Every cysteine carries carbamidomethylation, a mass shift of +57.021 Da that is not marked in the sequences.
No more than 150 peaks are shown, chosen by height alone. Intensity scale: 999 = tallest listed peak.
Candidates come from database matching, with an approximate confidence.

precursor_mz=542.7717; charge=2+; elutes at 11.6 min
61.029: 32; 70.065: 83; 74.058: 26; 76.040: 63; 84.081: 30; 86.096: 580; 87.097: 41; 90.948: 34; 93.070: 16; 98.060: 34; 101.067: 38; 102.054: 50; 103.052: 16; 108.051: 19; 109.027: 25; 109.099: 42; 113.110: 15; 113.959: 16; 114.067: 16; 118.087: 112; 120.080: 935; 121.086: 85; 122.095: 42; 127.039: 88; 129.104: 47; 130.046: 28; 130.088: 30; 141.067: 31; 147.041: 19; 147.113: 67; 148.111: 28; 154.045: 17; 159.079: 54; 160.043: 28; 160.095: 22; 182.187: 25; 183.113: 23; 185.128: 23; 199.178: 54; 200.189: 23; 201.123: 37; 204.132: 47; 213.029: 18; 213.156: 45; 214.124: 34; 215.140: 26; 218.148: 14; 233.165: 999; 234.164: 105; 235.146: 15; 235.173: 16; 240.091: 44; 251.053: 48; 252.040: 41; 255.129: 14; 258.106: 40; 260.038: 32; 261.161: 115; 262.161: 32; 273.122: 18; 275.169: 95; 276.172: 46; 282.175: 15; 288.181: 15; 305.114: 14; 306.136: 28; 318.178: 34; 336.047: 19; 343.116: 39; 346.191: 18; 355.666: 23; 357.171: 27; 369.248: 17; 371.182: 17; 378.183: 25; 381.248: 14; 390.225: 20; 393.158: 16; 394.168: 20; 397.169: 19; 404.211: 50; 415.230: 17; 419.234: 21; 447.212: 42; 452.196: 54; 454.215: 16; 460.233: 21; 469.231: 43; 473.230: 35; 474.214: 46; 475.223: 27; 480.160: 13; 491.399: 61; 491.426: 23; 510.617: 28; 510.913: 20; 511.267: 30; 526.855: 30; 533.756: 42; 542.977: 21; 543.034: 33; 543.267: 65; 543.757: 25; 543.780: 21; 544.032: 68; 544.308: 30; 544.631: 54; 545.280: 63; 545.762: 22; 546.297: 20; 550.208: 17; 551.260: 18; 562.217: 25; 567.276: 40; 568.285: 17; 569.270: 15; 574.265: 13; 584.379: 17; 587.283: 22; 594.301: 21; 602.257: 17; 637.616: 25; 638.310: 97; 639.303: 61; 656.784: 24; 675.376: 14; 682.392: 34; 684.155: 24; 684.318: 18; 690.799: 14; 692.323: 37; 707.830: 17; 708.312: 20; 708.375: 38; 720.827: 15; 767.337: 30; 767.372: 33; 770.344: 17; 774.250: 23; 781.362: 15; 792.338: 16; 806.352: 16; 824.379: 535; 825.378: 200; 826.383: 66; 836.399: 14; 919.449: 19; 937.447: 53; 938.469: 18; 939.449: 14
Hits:
  FLGEAYEGAK - high
Modified residues: none
Molecular formula: C50H73N11O16
Theoretical neutral mass: 1083.5237 Da
Mass error: +4.8 ppm
Explained intensity: 53%
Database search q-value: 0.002
Peptide ends: one end was not made by the enzyme
Peak annotations: 233.165 (a2); 120.080 (imm. F); 86.096 (imm. L/I); 824.379 (y8); 825.378 (y8 isotope); 261.161 (b2); 638.310 (y6); 275.169 (y3); 147.113 (y1); 826.383 (y8 2nd isotope); 937.447 (y9); 404.211 (y4); 102.054 (imm. E); 469.231 (y9^2+); 533.756 (p-H2O^2+); 258.106 (int GEA); 567.276 (y5); 201.123 (y2-NH3); 318.178 (b3); 767.372 (y7); 130.088 (y1-NH3); 84.081 (imm. K-NH3); 460.233 (y9-H2O^2+); 919.449 (y9-H2O); 568.285 (y5 isotope); 806.352 (y8-H2O); 792.338 (b7-H2O); 218.148 (y2)

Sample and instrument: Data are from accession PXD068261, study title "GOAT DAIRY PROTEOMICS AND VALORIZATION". Organism: Capra hircus. Experimental condition: strain: Murciano-Granadina; material: mature milk whey; time: full lactation; method: reversed-phase LC-MS/MS, positive mode, Q-TOF. Proteins were proteolysed with trypsin.